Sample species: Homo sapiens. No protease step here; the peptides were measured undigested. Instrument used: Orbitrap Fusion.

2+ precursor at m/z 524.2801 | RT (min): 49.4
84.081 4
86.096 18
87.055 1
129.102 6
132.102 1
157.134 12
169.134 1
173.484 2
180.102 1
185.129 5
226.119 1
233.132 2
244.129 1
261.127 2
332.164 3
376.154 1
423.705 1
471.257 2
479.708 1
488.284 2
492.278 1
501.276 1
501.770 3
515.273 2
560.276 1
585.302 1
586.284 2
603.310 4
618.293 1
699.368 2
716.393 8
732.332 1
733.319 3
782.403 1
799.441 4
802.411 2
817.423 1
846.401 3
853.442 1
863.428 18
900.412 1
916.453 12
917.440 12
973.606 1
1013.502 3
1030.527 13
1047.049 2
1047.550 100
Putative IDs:
* ALM(ox)LDKNNL (prob. 0.99)
Intensity explained: 76%
Bond coverage: 6 of 8
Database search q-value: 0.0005
Source protein: U5 small nuclear ribonucleoprotein 200 kDa helicase (SNRNP200, O75643)
Organism: Homo sapiens
Peak assignments: [(1047.550, "precursor"), (86.096, "immonium L/I"), (863.428, "y7"), (916.453, "b8"), (157.134, "a2"), (716.393, "y6"), (185.129, "b2"), (603.310, "y5"), (84.081, "immonium K-17"), (332.164, "b3"), (846.401, "y7-17"), (488.284, "y4"), (515.273, "precursor-18^2"), (802.411, "b7"), (586.284, "y5-17"), (699.368, "y6-17"), (471.257, "y4-17"), (132.102, "y1"), (376.154, "int(M(ox)LD)"), (87.055, "immonium N"), (492.278, "precursor-64^2"), (560.276, "b5"), (423.705, "y7-17^2"), (585.302, "y5-18")]